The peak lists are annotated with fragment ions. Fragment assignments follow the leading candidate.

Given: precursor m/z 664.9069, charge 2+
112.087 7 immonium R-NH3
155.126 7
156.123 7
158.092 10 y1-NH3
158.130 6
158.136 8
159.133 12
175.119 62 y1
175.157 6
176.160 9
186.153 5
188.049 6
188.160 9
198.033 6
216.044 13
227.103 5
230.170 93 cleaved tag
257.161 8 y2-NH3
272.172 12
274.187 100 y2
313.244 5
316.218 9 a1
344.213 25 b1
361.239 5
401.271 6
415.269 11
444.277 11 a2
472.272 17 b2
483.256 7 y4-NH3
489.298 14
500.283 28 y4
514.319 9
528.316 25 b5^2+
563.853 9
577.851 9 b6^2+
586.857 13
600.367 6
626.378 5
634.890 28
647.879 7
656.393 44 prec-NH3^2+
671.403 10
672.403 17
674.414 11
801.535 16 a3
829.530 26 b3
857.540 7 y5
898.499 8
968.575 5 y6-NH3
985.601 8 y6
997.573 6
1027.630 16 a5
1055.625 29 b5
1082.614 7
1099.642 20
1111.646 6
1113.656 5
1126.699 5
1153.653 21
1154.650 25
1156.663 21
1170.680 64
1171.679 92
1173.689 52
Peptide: (tmt)-NQK(tmt)PEVR (prob. 98%)
PTMs: a TMT 6/10/11-plex tag on the N-terminus and a TMT 6/10/11-plex tag on K3
Calculated monoisotopic mass: 1327.7978 Da
Share of listed intensity explained: 48%
Backbone bonds with an ion: 5 of 6
Protein match: Large ribosomal subunit protein eL24 (RPL24, P83731)
Protein positions: 95-101
Taxon: Homo sapiens
Measured neutral mass: 1327.799 Da
Order taken from the database: P4-E5

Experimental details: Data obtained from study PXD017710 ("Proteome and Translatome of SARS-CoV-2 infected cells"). Organism: Homo sapiens. Experimental condition: run type: fraction series; material: cells; fraction: 4. Digestion enzyme: trypsin. For these measurements the instrument was Q Exactive HF and fragmentation was done by HCD.